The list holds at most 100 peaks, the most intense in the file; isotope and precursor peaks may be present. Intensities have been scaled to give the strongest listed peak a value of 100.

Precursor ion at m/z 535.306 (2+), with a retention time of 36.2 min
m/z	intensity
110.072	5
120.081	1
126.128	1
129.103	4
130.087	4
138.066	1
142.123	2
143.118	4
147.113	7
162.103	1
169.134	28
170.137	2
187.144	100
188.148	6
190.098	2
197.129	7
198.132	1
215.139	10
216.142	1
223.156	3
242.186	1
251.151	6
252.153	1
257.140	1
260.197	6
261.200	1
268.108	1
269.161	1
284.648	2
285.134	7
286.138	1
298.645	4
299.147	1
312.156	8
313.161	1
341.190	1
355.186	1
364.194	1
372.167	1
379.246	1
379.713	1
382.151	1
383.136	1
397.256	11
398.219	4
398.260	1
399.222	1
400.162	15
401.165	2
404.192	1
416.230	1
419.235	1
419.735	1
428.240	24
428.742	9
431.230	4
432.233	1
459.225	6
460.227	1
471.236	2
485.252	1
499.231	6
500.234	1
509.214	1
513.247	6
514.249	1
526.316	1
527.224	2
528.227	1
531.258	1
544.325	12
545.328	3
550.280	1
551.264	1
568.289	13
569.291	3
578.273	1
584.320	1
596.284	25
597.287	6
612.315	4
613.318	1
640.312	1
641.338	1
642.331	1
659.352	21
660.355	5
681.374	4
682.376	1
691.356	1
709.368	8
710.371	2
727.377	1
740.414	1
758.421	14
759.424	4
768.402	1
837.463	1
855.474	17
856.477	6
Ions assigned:
y1 147.11
y2 260.20
y3 397.26
y4 544.33
y5 659.35
y6 758.42
y6^2+ 379.71
y7 855.47
y7^2+ 428.24
b2 215.14
y1-18 129.10
y1-17 130.09
y2-18 242.19
y3-18 379.25
y4-18 526.32
y5-18 641.34
y5-17 642.33
y6-18 740.41
y7-18 837.46
y7-18^2+ 419.24
b2-18 197.13
a2 187.14
HI-28 internal 223.16
HI internal 251.15
FH-28 internal 257.14
FH internal 285.13
PVD internal 312.16
FHI internal 398.22
DFH internal 400.16
PVDF internal 459.23
VDFH internal 499.23
DFHI internal 513.25
PVDFH internal 596.28
PVDFHI internal 709.37
imm H 110.07
imm F 120.08
a2 iso1 188.15
b2-18 iso1 198.13
b2 iso1 216.14
HI internal iso1 252.15
y2 iso1 261.20
FH internal iso1 286.14
PVD internal iso1 313.16
y3 iso1 398.26
FHI internal iso1 399.22
DFH internal iso1 401.17
y7-18^2+ iso1 419.74
y7^2+ iso1 428.74
PVDF internal iso1 460.23
VDFH internal iso1 500.23
DFHI internal iso1 514.25
y4 iso1 545.33
PVDFH internal iso1 597.29
y5 iso1 660.36
PVDFHI internal iso1 710.37
y6 iso1 759.42
y7 iso1 856.48
Ranking:
* TLPVDFHIK [0.99]
Intensity explained: 81%; Order not fixed by the main ion series: T1-L2

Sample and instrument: Recorded for this sample: run type: standard. Fragmentation | HCD. Origin: chemical peptide synthesis.